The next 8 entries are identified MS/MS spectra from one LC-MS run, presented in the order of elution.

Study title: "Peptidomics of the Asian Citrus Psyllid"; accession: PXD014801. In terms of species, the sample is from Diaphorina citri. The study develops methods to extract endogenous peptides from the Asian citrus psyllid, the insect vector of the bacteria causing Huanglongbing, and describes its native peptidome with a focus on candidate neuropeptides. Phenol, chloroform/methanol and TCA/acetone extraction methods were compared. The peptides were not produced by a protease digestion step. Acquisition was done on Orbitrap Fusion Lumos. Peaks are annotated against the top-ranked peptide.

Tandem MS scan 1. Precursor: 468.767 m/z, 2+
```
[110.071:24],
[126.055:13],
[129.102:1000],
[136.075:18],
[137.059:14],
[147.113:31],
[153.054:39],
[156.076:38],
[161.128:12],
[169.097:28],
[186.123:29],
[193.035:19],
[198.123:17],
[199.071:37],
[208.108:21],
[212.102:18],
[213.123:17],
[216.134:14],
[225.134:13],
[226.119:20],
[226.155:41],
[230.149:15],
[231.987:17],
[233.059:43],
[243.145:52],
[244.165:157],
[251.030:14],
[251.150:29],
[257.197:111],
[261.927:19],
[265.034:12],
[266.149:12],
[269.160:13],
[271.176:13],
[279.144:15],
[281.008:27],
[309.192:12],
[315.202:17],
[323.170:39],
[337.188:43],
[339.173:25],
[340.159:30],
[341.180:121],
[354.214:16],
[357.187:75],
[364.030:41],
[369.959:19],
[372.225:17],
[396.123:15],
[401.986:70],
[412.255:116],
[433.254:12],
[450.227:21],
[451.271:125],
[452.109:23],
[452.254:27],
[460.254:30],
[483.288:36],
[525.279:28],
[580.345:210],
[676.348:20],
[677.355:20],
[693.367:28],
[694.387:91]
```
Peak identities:
mz,ion
147.113,y1 +K
244.165,y2 +P
315.202,y3 +A
412.255,y4 +P
483.288,y5 +A
580.345,y6 +P
694.387,y7 +N
243.145,b3 +GGK
357.187,b4 +N
525.279,b6 +PA
693.367,b8 +PA
129.102,y1-H2O
226.155,y2-H2O
677.355,y7-NH3
225.134,b3-H2O
226.119,b3-NH3
339.173,b4-H2O
340.159,b4-NH3
460.254,precursor-NH3++
266.149,PAP internal
337.188,PAPA internal
Suggested sequence: GGKNPAPAPK [99%]
Matched intensity: 62%
Neutral mass: 935.519 Da

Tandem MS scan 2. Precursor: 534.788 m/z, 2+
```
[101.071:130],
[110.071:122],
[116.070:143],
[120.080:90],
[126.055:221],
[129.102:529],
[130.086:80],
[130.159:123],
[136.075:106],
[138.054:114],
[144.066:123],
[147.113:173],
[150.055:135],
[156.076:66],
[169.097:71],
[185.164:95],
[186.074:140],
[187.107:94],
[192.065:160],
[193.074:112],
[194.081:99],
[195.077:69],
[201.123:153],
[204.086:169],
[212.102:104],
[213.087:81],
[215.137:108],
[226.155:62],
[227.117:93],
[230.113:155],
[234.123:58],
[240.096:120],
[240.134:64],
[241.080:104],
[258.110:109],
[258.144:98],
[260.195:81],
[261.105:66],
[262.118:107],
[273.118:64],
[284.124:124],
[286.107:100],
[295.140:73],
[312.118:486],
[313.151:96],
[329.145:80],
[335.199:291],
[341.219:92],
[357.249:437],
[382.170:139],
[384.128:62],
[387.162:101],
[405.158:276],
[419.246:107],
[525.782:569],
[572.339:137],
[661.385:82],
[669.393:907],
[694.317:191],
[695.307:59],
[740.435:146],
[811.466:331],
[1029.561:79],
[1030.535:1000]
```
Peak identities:
mz,ion
147.113,y1 +K
260.195,y2 +L
357.249,y3 +P
572.339,y5 +SQ
669.393,y6 +P
335.199,y6++
740.435,y7 +A
811.466,y8 +A
258.110,b2 +QE
329.145,b3 +A
129.102,y1-H2O
130.086,y1-NH3
240.096,b2-H2O
241.080,b2-NH3
312.118,b3-NH3
382.170,b4-H2O
694.317,b7-H2O
101.071,a1
230.113,a2
525.782,precursor-H2O++
169.097,AP internal
240.134,AAP internal
295.140,PSQ-H2O internal
313.151,PSQ internal
Suggested sequence: QEAAPSQPLK [99%]
Matched intensity: 51%
Neutral mass: 1067.561 Da

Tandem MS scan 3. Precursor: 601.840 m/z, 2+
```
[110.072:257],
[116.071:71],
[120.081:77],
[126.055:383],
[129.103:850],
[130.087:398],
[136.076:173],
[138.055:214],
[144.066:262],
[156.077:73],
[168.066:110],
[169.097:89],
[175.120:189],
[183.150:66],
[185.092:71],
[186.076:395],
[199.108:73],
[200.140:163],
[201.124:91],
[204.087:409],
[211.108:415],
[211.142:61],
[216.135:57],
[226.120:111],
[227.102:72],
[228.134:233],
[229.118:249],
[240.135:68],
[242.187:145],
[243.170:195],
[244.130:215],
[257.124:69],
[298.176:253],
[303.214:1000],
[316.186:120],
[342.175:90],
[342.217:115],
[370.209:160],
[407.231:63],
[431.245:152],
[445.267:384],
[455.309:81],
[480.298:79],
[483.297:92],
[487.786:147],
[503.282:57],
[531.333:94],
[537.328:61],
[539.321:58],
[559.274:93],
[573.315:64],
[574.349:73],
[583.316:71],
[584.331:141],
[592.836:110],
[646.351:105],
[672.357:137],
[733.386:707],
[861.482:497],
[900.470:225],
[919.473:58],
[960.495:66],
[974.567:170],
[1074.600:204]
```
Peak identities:
mz,ion
175.120,y1 +R
303.214,y2 +K
646.351,y5 +DID
733.386,y6 +S
861.482,y7 +K
431.245,y7++
974.567,y8 +L
487.786,y8++
229.118,b2 +(ac)-SV
672.357,b6
900.470,b8 +ID
211.108,b2-H2O
539.321,b5-H2O
201.124,a2
592.836,precursor-H2O++
Suggested sequence: (ac)-SVLKSDIDKR [99%]
Matched intensity: 35%
Neutral mass: 1201.665 Da

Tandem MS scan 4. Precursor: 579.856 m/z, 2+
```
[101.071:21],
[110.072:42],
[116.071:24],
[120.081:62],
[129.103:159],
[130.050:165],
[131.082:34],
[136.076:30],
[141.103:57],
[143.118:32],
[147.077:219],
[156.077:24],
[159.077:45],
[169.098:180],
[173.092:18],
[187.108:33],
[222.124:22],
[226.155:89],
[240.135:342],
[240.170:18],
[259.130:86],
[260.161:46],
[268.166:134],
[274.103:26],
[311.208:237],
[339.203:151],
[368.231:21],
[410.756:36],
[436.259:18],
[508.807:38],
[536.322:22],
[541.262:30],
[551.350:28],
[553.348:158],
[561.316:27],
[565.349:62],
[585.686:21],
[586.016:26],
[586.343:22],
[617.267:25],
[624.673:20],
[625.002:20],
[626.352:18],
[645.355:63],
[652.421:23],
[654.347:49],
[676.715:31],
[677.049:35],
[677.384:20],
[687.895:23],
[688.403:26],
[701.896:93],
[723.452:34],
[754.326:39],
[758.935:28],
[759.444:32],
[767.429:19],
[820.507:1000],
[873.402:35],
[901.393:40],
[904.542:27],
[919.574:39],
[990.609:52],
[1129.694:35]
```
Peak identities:
mz,ion
553.348,y5
652.421,y6 +V
723.452,y7 +A
820.507,y8 +P
410.756,y8++
919.574,y9 +V
990.609,y10 +A
169.098,b2 +AP
240.135,b3 +A
339.203,b4 +V
436.259,b5 +P
368.231,y3-NH3
536.322,y5-NH3
222.124,b3-H2O
141.103,a2
311.208,a4
268.166,PAV internal
Suggested sequence: APAVPAVPAPIR [98%]
Matched intensity: 55%
Neutral mass: 1157.697 Da

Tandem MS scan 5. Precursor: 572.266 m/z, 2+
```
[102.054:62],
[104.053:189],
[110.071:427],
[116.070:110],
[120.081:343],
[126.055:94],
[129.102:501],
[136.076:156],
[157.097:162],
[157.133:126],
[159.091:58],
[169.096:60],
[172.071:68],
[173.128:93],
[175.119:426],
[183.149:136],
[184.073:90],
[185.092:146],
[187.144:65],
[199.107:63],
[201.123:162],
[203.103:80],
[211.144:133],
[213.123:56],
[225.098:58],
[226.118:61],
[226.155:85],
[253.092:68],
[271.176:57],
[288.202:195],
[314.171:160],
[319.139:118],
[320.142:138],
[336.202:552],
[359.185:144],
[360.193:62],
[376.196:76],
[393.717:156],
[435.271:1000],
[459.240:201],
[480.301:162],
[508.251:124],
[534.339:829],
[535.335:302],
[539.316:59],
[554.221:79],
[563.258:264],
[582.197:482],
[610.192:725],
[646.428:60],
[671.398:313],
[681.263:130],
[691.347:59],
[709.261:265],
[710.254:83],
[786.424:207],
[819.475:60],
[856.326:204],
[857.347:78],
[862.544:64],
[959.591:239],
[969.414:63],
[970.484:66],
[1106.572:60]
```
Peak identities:
mz,ion
175.119,y1 +R
288.202,y2 +L
435.271,y3 +F
534.339,y4 +V
671.398,y5 +H
336.202,y5++
786.424,y6 +D
393.717,y6++
459.240,y7++ +M
610.192,b5
709.261,b6 +V
856.326,b7 +F
969.414,b8 +L
271.176,y2-NH3
582.197,a5
681.263,a6
563.258,precursor-H2O++
225.098,DH-CO internal
253.092,DH internal
104.053,Imm-M
110.071,Imm-H
120.081,Imm-F
Suggested sequence: (pyro)-QDMDHVFLR [99%]
Matched intensity: 60%
Neutral mass: 1142.517 Da

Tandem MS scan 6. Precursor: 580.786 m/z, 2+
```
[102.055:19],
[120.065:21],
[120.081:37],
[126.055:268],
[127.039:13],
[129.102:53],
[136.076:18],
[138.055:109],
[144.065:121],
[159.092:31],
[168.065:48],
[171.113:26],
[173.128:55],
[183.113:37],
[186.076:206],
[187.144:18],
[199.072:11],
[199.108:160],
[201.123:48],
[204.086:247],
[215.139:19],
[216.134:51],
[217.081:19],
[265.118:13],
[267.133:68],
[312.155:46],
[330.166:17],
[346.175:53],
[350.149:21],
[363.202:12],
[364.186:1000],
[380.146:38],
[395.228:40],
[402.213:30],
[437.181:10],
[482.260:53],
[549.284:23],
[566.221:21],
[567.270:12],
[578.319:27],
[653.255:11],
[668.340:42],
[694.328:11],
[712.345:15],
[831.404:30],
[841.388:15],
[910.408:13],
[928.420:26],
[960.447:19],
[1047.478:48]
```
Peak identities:
mz,ion
120.065,y1 +T
267.133,y2 +F
395.228,y3 +K
482.260,y4 +S
668.340,y5 +W
831.404,y6 +Y
960.447,y7 +E
1047.478,y8 +S
201.123,b2 +IS
330.166,b3 +E
102.055,y1-H2O
183.113,b2-H2O
312.155,b3-H2O
173.128,a2
120.081,Imm-F
136.076,Imm-Y
159.092,Imm-W
Suggested sequence: ISEYWSKFT [99%]
Matched intensity: 19%
Neutral mass: 1159.557 Da

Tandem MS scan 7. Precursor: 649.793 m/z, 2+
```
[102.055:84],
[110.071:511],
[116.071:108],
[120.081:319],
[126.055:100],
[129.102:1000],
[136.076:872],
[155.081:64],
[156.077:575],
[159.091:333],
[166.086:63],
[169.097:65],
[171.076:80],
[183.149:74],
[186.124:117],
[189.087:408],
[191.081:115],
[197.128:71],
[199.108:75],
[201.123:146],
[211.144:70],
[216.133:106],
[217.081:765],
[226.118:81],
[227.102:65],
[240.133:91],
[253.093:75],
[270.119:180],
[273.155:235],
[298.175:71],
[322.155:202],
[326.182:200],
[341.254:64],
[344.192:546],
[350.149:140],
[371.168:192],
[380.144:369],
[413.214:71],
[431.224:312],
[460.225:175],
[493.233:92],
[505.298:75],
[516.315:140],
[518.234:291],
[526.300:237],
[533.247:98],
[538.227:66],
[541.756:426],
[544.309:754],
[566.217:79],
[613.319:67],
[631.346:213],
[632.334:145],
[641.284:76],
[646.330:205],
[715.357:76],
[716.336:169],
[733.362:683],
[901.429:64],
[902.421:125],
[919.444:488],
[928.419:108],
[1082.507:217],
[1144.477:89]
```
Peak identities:
mz,ion
156.077,y1 +H
270.119,y2 +N
371.168,y3 +T
518.234,y4 +F
646.330,y5 +K
733.362,y6 +S
919.444,y7 +W
460.225,y7++
1082.507,y8 +Y
541.756,y8++
217.081,b2 +SE
380.144,b3 +Y
928.419,b7
253.093,y2-NH3
715.357,y6-H2O
716.336,y6-NH3
901.429,y7-H2O
902.421,y7-NH3
533.247,y8-NH3++
189.087,a2
641.284,precursor-NH3++
216.133,SK internal
322.155,YW-CO internal
350.149,YW internal
102.055,Imm-E
110.071,Imm-H
120.081,Imm-F
136.076,Imm-Y
159.091,Imm-W
Suggested sequence: SEYWSKFTNH [99%]
Matched intensity: 59%
Neutral mass: 1297.571 Da

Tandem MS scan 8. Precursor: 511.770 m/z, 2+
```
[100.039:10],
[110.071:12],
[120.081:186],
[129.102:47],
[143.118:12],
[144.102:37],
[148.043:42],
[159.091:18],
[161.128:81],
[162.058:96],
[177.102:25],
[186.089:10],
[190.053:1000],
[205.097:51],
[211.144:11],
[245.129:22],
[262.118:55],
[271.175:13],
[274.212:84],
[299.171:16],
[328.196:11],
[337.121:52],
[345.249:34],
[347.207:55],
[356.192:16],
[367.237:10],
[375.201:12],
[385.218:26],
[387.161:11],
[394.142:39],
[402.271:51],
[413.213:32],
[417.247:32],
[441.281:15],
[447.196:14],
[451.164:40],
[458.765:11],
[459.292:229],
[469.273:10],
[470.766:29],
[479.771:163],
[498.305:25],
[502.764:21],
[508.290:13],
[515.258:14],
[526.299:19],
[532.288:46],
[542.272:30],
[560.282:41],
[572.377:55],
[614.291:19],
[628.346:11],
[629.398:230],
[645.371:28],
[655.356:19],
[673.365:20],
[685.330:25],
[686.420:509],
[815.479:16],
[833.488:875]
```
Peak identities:
mz,ion
402.271,y4
459.292,y5 +G
572.377,y6 +I
629.398,y7 +G
686.420,y8 +G
833.488,y9 +F
417.247,y9++
190.053,b1 +(ac)-M(ox)
337.121,b2 +F
394.142,b3 +G
451.164,b4 +G
129.102,y1-H2O
162.058,a1
479.771,precursor-CH4SO++
502.764,precursor-H2O++
177.102,FG-CO internal
205.097,FG internal
262.118,FGG internal
299.171,GIGA internal
375.201,FGGI internal
120.081,Imm-F
Suggested sequence: (ac)-M(ox)FGGIGAALK [98%]
Matched intensity: 80%
Neutral mass: 1021.525 Da